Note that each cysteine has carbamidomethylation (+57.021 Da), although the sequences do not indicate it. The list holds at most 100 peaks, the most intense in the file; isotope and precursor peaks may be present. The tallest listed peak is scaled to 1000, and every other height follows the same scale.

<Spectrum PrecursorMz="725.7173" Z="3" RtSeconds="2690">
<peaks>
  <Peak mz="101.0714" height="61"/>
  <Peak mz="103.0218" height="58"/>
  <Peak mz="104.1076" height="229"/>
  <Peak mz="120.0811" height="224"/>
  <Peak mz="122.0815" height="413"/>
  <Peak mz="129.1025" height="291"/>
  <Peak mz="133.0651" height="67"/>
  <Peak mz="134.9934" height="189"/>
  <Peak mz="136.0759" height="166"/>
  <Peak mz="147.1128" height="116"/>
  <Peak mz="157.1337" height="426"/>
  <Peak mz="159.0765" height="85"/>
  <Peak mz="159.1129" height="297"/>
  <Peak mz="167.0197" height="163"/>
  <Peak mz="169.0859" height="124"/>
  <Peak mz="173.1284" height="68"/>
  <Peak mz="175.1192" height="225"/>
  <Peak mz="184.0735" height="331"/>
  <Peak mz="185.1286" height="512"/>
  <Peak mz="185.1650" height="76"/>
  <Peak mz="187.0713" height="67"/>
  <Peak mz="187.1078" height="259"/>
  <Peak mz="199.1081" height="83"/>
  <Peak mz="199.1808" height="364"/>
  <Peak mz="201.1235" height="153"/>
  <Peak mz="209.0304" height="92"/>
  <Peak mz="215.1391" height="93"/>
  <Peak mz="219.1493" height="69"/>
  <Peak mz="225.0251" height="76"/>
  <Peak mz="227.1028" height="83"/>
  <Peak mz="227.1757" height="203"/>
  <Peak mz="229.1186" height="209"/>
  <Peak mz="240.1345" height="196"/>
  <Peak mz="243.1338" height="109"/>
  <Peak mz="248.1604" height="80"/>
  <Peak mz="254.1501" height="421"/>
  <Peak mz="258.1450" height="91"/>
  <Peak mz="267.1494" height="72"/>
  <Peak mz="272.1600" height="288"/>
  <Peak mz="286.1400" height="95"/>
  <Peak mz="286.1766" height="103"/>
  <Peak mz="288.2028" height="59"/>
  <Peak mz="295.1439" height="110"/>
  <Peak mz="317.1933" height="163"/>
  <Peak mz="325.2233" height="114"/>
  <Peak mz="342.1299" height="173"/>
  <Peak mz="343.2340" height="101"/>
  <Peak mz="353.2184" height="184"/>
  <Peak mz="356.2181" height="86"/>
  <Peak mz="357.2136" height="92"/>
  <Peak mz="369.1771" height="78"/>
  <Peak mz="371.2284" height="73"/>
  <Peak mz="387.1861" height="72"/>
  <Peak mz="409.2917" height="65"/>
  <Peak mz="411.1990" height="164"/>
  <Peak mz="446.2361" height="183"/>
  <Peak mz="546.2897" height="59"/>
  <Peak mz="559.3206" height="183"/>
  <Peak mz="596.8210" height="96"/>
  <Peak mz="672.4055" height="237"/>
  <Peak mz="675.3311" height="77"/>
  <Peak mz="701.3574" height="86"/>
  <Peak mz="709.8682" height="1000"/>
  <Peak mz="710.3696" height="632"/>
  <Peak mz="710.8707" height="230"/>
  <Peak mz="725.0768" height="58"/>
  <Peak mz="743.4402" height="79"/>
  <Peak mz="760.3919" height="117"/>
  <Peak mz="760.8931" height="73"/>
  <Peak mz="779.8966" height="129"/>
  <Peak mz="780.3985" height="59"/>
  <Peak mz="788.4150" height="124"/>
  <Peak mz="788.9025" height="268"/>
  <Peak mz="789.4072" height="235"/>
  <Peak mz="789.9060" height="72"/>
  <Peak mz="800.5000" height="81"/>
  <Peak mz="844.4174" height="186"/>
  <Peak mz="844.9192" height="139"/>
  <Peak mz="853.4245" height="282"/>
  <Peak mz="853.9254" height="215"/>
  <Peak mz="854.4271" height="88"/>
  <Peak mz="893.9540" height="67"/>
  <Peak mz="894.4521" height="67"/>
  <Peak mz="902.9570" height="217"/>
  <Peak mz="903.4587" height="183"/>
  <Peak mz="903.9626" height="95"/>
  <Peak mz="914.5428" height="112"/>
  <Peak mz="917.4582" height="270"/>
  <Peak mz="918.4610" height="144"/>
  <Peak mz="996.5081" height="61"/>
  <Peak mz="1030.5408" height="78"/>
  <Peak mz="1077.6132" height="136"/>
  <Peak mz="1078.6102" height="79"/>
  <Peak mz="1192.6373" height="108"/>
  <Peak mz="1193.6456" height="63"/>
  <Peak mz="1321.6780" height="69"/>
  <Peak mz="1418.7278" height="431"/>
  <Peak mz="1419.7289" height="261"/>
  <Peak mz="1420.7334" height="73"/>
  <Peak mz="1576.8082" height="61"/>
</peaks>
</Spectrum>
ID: IASVVEGTPEDYNKLIEAAR [99%]
Elemental formula: C95H155N25O33; Share of listed intensity explained: 74%; Backbone bonds with an ion: 17 of 19; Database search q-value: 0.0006; Measured neutral mass: 2174.130 Da
Annotated peaks: [(136.0759, "Y immonium"), (157.1337, "a2+"), (159.0765, "internal AS"), (159.1129, "internal SV-CO"), (175.1192, "y1+"), (185.1286, "b2+"), (187.0713, "internal EG"), (187.1078, "internal SV"), (199.1081, "internal TP"), (199.1808, "internal LI-CO"), (201.1235, "internal VE-CO"), (215.1391, "internal IE-CO"), (227.1028, "internal PE"), (227.1757, "internal LI"), (229.1186, "internal VE"), (240.1345, "internal ASV-H2O"), (243.1338, "internal IE"), (254.1501, "b3-H2O+"), (258.1450, "internal ASV"), (272.1600, "b3+"), (286.1400, "internal VEG"), (286.1766, "internal SVV"), (317.1933, "y3+"), (342.1299, "internal PED"), (343.2340, "a4+"), (353.2184, "b4-H2O+"), (356.2181, "internal LIE"), (357.2136, "internal ASVV"), (371.2284, "b4+"), (387.1861, "internal VEGT"), (446.2361, "y4+"), (559.3206, "y5+"), (596.8210, "y10++"), (672.4055, "y6+"), (701.3574, "y12-NH3++"), (709.8682, "y12++"), (710.3696, "y12++ iso1"), (710.8707, "y12++ iso2"), (760.3919, "y13++"), (760.8931, "y13++ iso1"), (779.8966, "y14-H2O++"), (780.3985, "y14-H2O++ iso1"), (788.9025, "y14++"), (789.4072, "y14++ iso1"), (789.9060, "y14++ iso2"), (800.5000, "y7+"), (844.4174, "y15-H2O++"), (844.9192, "y15-H2O++ iso1"), (853.4245, "y15++"), (853.9254, "y15++ iso1"), (854.4271, "y15++ iso2"), (893.9540, "y16-H2O++"), (894.4521, "y16-H2O++ iso1"), (902.9570, "y16++"), (903.4587, "y16++ iso1"), (903.9626, "y16++ iso2"), (914.5428, "y8+"), (1077.6132, "y9+"), (1078.6102, "y9+ iso1"), (1192.6373, "y10+"), (1193.6456, "y10+ iso1"), (1321.6780, "y11+"), (1418.7278, "y12+"), (1419.7289, "y12+ iso1"), (1420.7334, "y12+ iso2"), (1576.8082, "y14+")]

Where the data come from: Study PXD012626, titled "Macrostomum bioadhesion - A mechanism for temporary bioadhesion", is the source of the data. The sample is from Macrostomum lignano. For digestion, trypsin was used. Instrument and fragmentation method: Q Exactive, HCD.